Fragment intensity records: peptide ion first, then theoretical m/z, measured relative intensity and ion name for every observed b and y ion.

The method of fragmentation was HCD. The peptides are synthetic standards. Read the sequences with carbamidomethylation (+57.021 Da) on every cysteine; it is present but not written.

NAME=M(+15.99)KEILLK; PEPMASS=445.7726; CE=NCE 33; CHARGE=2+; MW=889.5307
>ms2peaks
147.113[1000] (y(1)+)
260.197[510] (y(2)+)
276.138[190] (b(2)+)
372.255[70] (y(6)++)
373.281[190] (y(3)+)
405.180[240] (b(3)+)
486.365[230] (y(4)+)
518.264[460] (b(4)+)
615.408[570] (y(5)+)
631.348[460] (b(5)+)
743.503[160] (y(6)+)
744.432[70] (b(6)+)

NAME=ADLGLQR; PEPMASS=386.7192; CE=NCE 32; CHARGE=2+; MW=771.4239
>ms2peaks
175.119[560] (y(1)+)
187.071[140] (b(2)+)
303.178[130] (y(2)+)
416.262[160] (y(3)+)
473.283[1000] (y(4)+)
586.367[490] (y(5)+)
701.394[180] (y(6)+)

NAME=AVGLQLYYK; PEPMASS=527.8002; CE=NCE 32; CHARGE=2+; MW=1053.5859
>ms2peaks
147.113[80] (y(1)+)
171.113[390] (b(2)+)
228.134[140] (b(3)+)
310.176[150] (y(2)+)
341.218[10] (b(4)+)
414.237[10] (y(6)++)
473.239[200] (y(3)+)
492.282[20] (y(8)++)
586.324[160] (y(4)+)
714.382[170] (y(5)+)
827.466[70] (y(6)+)
884.488[1000] (y(7)+)
983.556[30] (y(8)+)

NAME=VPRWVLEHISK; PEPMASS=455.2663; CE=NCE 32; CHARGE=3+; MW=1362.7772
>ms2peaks
147.113[110] (y(1)+)
234.145[330] (y(2)+)
242.648[120] (y(4)++)
270.158[40] (b(4)++)
307.169[20] (y(5)++)
319.692[10] (b(5)++)
347.229[180] (y(3)+)
353.230[50] (b(3)+)
363.711[40] (y(6)++)
484.288[190] (y(4)+)
509.285[140] (b(8)++)
539.309[210] (b(4)+)
565.827[20] (b(9)++)
584.335[40] (y(9)++)
609.343[30] (b(10)++)
613.330[160] (y(5)+)
632.862[1000] (y(10)++)
638.377[220] (b(5)+)
726.414[120] (y(6)+)
751.461[70] (b(6)+)
880.504[140] (b(7)+)
1011.562[20] (y(8)+)
1017.563[20] (b(8)+)

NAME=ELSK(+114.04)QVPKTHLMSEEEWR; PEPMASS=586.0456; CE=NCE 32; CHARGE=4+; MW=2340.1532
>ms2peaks
175.119[90] (y(1)+)
243.134[50] (b(2)+)
361.198[360] (y(2)+)
483.703[20] (y(7)++)
490.241[150] (y(3)+)
514.917[50] (y(12)+++)
540.245[20] (y(8)++)
563.317[40] (b(9)++)
572.304[30] (b(4)+)
590.626[20] (y(14)+++)
619.283[300] (y(4)+)
631.846[40] (b(10)++)
659.298[100] (y(10)++)
671.339[40] (y(15)+++)
688.388[20] (b(11)++)
700.362[140] (b(5)+)
723.346[70] (y(11)++)
738.044[30] (y(17)+++)
748.326[210] (y(5)+)
771.872[750] (y(12)++)
821.406[120] (y(13)++)
835.358[1000] (y(6)+)
885.436[80] (y(14)++)
966.399[530] (y(7)+)
1079.483[160] (y(8)+)
1216.542[70] (y(9)+)
1317.589[70] (y(10)+)

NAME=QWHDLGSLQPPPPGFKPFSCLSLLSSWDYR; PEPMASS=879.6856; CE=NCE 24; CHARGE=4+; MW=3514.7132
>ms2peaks
175.119[17] (y(1)+)
338.182[102] (y(2)+)
412.688[17] (b(7)++)
469.230[34] (b(8)++)
533.259[169] (b(9)++)
581.786[102] (b(10)++)
630.312[34] (b(11)++)
639.289[34] (y(4)+)
680.315[17] (b(5)+)
726.321[68] (y(5)+)
753.042[85] (y(19)+++)
785.393[68] (y(20)+++)
813.353[254] (y(6)+)
817.744[1000] (y(21)+++)
824.369[85] (b(7)+)
826.407[34] (b(22)+++)
865.914[17] (y(14)++)
926.437[119] (y(7)+)
937.453[85] (b(8)+)
1039.521[51] (y(8)+)
1065.511[559] (b(9)+)
1080.533[68] (y(18)++)
1126.553[68] (y(9)+)
1129.059[186] (y(19)++)
1177.586[203] (y(20)++)
1195.591[34] (b(21)++)
1226.112[254] (y(21)++)
1239.637[17] (y(10)+)
1295.649[17] (b(23)++)

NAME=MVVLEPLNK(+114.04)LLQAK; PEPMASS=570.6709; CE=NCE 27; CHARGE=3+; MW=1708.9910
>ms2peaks
147.113[40] (y(1)+)
218.150[70] (y(2)+)
231.116[540] (b(2)+)
330.185[130] (b(3)+)
346.208[70] (y(3)+)
407.761[20] (y(6)++)
443.269[30] (b(4)+)
459.293[100] (y(4)+)
464.782[50] (y(7)++)
569.851[1000] (y(9)++)
626.360[30] (b(10)++)
634.372[240] (y(10)++)
669.364[20] (b(6)+)
690.914[280] (y(11)++)
740.448[990] (y(12)++)
782.448[20] (b(7)+)
789.983[230] (y(13)++)
814.515[50] (y(6)+)
928.557[110] (y(7)+)
1041.641[20] (y(8)+)
1138.694[290] (y(9)+)
1267.737[60] (y(10)+)